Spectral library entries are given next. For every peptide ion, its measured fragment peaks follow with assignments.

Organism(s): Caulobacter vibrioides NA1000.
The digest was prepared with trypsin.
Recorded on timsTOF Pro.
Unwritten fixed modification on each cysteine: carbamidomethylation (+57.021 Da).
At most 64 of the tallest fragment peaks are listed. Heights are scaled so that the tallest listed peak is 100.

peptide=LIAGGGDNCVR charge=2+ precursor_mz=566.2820
905.386/100% <y9+>
834.352/47% <y8+>
777.336/16% <y7+>
720.313/10% <y6+>
906.424/5%
663.290/5% <y5+>
548.263/5% <y4+>
227.171/4% <b2+>
632.301/4%
453.200/4% <y9++>
298.210/4% <b3+>
418.184/4%
250.117/3%
510.231/3%
834.385/3%
336.119/3%
611.365/3%
887.377/3% <y9-H2O+>
443.720/3%
967.426/3%
672.834/3%
684.346/3%
199.176/3%
225.170/3%
515.725/3%
815.427/3%
374.207/3%
769.869/3%
507.238/2%
512.243/2%
968.412/2%
509.216/2%
444.190/2% <y9-H2O++>
481.232/2%
513.208/2%
246.156/2%
210.119/2%
710.350/2%
338.186/2%
514.733/2%
533.764/2%
453.739/2%
424.239/2%
509.745/2% <y10++>
524.189/2%
723.315/2%
933.477/2%
326.015/2%
612.202/2%
670.248/2%
327.182/2%
336.206/2%
524.747/2%
535.276/2%
645.314/2%
722.297/2%
842.420/2%
405.163/2%
786.446/2%
907.959/2%
435.242/2%
489.174/2% <int DNCV>
807.375/2%
1019.495/2%
Conf.: secure, 99%